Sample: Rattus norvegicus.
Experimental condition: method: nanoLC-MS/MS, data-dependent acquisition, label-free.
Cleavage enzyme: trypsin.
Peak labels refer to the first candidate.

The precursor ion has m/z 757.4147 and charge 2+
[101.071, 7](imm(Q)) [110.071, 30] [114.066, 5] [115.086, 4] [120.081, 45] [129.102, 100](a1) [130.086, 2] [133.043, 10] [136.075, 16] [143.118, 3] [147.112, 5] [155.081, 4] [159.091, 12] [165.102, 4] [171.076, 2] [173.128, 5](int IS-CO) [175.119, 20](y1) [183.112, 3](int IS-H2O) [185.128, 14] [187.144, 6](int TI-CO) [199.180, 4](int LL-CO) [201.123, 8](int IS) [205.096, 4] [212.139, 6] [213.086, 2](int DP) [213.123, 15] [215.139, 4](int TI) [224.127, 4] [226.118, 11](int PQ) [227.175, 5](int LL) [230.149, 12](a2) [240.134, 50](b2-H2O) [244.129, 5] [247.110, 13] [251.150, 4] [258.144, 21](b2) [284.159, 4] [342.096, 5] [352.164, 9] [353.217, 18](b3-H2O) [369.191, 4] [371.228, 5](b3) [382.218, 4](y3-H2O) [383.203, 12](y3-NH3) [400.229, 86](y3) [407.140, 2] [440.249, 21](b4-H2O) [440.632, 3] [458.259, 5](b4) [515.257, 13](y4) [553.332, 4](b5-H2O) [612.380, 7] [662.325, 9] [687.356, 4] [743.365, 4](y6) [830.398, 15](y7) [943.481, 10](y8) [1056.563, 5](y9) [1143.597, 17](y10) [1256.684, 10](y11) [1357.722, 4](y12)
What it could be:
1. [Carbamidomethyl]-VTISLLSLDDPQR [strong, 90%]
Elemental formula: C65H112N18O23 | Precursor mass error: +0.0 ppm | Share of listed intensity explained: 66% | Cleavages seen: 10 of 12 | Organism: Rattus norvegicus | Order not fixed by the main ion series: L8-D9, P11-Q12